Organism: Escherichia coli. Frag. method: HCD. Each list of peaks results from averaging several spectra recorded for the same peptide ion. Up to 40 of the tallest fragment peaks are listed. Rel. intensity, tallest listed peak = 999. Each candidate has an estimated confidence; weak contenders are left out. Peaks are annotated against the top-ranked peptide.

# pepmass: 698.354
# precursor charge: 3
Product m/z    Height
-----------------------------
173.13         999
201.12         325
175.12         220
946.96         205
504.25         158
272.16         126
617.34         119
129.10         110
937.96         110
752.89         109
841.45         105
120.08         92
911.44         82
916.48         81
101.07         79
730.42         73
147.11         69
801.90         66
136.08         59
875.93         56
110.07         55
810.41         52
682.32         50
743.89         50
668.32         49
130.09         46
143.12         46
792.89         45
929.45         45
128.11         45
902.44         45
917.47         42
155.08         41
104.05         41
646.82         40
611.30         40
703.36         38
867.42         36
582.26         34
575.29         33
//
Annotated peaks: 175.12 y1, 504.25 y5, 617.34 y6, 730.42 y7, 916.48 y9, 810.41 y16²⁺, 875.93 y17²⁺, 911.44 y18²⁺, 946.96 y19²⁺, 201.12 b2, 272.16 b3, 841.45 y8-H2O, 801.90 y16-NH3²⁺, 867.42 y17-NH3²⁺, 902.44 y18-H2O²⁺, 937.96 y19-H2O²⁺, 173.13 a2, 155.08 int PG, 101.07 imm(Q), 104.05 imm(M), 917.47 y9 isotope
Sequence: TVAAMDVLAPGIGEIIGGSQR + a potassium ion in place of a proton (+37.956 Da) (site open)
Match confidence: 90%
Alternatives: none found
Protein: Asparagine--tRNA ligase (asnS, P0A8M0); Location: 376-396